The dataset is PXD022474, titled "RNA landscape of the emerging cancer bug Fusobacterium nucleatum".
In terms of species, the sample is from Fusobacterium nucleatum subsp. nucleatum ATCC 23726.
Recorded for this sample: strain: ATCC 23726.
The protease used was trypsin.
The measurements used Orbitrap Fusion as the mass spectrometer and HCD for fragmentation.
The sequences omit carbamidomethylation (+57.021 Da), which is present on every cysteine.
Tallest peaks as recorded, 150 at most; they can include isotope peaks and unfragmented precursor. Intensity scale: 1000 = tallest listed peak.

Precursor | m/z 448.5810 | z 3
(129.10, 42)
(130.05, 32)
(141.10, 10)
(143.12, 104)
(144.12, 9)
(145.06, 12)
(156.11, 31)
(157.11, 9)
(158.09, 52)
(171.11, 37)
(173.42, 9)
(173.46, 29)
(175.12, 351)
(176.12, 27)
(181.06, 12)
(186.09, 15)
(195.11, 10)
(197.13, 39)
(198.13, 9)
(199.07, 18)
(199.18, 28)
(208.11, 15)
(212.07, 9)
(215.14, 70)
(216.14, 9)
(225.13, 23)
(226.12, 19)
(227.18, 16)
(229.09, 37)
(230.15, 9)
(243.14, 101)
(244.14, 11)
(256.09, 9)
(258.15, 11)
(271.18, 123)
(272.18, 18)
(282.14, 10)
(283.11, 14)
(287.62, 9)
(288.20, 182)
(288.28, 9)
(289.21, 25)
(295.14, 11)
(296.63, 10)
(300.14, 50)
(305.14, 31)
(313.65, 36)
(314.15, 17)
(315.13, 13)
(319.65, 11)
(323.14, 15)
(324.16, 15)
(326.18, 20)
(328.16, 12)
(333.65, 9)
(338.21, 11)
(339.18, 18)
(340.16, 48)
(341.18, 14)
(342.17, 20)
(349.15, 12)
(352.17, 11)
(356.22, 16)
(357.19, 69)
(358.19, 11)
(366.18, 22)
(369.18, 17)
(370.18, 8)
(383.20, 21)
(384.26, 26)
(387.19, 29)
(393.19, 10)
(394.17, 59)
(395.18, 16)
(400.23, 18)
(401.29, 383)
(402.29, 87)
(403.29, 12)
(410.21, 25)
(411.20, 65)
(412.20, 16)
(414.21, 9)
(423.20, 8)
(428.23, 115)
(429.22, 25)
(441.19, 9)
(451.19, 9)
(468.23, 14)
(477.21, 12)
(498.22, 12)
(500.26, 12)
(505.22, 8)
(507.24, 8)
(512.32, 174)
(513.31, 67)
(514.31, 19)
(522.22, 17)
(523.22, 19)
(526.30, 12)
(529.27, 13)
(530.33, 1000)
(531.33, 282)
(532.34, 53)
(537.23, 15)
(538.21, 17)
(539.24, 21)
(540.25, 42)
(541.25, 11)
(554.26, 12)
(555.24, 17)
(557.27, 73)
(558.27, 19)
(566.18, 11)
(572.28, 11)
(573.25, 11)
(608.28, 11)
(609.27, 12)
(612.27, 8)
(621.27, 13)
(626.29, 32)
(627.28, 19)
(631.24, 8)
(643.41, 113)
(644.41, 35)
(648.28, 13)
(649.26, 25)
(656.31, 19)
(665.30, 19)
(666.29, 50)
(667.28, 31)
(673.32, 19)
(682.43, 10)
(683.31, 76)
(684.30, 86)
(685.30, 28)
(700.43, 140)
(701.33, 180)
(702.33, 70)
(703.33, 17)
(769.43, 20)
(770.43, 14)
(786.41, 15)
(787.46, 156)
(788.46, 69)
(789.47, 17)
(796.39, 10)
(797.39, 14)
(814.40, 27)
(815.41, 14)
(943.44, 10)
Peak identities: 175.12 y1, 288.20 y2, 401.29 y3, 530.33 y4, 643.41 y5, 700.43 y6, 787.46 y7, 357.19 b3, 428.23 b4, 557.27 b5, 701.33 b7, 814.40 b8, 943.44 b9, 157.11 y1-H2O, 158.09 y1-NH3, 271.18 y2-NH3, 384.26 y3-NH3, 512.32 y4-H2O, 682.43 y6-H2O, 226.12 b2-NH3, 339.18 b3-H2O, 340.16 b3-NH3, 410.21 b4-H2O, 411.20 b4-NH3, 540.25 b5-NH3, 626.29 b6-H2O, 627.28 b6-NH3, 313.65 b6-H2O++, 683.31 b7-H2O, 684.30 b7-NH3, 342.17 b7-H2O++, 796.39 b8-H2O, 797.39 b8-NH3, 400.23 a4, 529.27 a5, 786.41 a8, 143.12 int GI-CO, 145.06 int SG, 171.11 int GI, 186.09 int NA, 199.18 int LL-CO, 227.18 int LL, 229.09 int NN, 258.15 int SGI, 315.13 int NAE, 338.21 int IEL-H2O, 356.22 int IEL, 144.12 int GI-CO isotope, 176.12 y1 isotope, 272.18 y2-NH3 isotope, 289.21 y2 isotope, 314.15 b6-H2O++ isotope, 402.29 y3 isotope, 403.29 y3 2nd isotope, 531.33 y4 isotope, 532.34 y4 2nd isotope, 558.27 b5 isotope, 685.30 b7-NH3 isotope, 702.33 b7 isotope, 703.33 b7 2nd isotope, 788.46 y7 isotope, 789.47 y7 2nd isotope, 815.41 b8 isotope
Interpretation: KNNAESGIELLR
Match probability: 99%
Other candidates: none
PTMs: none
Precursor error: +0.5 ppm
Matched intensity: 74%
Bonds covered: 9 of 11
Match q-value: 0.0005
Order not shown by the fragments: K1-N3